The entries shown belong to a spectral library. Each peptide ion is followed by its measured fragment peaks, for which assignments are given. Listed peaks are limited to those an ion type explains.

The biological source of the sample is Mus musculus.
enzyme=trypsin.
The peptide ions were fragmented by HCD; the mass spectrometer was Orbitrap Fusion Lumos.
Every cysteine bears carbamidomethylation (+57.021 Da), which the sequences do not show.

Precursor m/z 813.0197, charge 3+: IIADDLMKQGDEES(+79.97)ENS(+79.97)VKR
1311.519=8 "y(11)-H3PO4"
1139.484=6 "y(9)-H3PO4"
1057.453=28 "y(18)-H3PO4^2 M+1"
1056.953=17 "y(18)-H3PO4^2"
963.929=9 "y(16)-H3PO4^2"
906.408=7 "y(15)-H3PO4^2"
881.390=5 "y(7)-H3PO4"
849.867=4 "y(14)-H3PO4^2"
780.372=5 "prec-H3PO4^3"
714.390=4 "y(6)-H3PO4"
585.349=9 "y(5)-H3PO4"
471.306=7 "y(4)-H3PO4"
415.184=19 "IADD internal"
402.284=7 "y(3)"
344.147=8 "DDL internal"
303.215=9 "y(2)"
302.099=23 "ADD internal"
227.176=32 "b(2)"
199.181=100 "a(2)"
175.119=21 "y(1)"
Match confidence: almost certain, 99%